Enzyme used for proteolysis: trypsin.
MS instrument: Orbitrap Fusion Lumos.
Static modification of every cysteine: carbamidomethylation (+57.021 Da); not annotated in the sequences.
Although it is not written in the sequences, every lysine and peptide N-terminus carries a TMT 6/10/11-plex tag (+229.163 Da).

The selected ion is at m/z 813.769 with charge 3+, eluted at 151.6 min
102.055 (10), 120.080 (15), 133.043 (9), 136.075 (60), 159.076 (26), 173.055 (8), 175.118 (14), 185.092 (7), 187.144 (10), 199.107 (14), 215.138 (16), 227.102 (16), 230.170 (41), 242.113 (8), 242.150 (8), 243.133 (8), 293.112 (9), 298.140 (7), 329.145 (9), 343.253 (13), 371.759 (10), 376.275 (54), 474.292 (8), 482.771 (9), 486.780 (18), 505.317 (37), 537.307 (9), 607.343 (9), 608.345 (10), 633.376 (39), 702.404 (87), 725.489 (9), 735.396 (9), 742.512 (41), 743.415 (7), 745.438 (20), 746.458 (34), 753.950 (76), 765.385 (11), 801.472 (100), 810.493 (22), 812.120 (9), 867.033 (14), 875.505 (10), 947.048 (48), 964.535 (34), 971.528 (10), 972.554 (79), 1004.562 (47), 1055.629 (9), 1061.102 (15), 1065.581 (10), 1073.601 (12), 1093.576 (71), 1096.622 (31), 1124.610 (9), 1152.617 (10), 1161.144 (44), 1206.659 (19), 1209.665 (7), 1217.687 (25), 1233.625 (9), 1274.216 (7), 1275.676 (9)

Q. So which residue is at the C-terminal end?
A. Lysine [K].

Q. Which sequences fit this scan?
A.
#1 LMLDVYELCTPELQEK (confidence 0.99)

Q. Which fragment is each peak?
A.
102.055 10 imm(E)
120.080 15 ?
133.043 9 imm(C(cam))
136.075 60 imm(Y)
159.076 26 ?
173.055 8 ?
175.118 14 ?
185.092 7 ?
187.144 10 ?
199.107 14 internal-TP
215.138 16 internal-EL-CO
227.102 16 internal-PE
230.170 41 intact tag
242.113 8 ?
242.150 8 internal-LQ
243.133 8 internal-EL
293.112 9 internal-YE
298.140 7 ?
329.145 9 ?
343.253 13 b1
371.759 10 ?
376.275 54 y1
474.292 8 b2
482.771 9 ?
486.780 18 y6++
505.317 37 y2
537.307 9 y7++
607.343 9 ?
608.345 10 ?
633.376 39 y3
702.404 87 b4
725.489 9 ?
735.396 9 ?
742.512 41 ?
743.415 7 ?
745.438 20 ?
746.458 34 y4
753.950 76 ?
765.385 11 ?
801.472 100 b5
810.493 22 ?
812.120 9 ?
867.033 14 ?
875.505 10 y5
947.048 48 ?
964.535 34 b6
971.528 10 ?
972.554 79 y6
1004.562 47 ?
1055.629 9 ?
1061.102 15 ?
1065.581 10 a7
1073.601 12 y7
1093.576 71 b7
1096.622 31 ?
1124.610 9 ?
1152.617 10 ?
1161.144 44 ?
1206.659 19 b8
1209.665 7 ?
1217.687 25 ?
1233.625 9 y8
1274.216 7 ?
1275.676 9 ?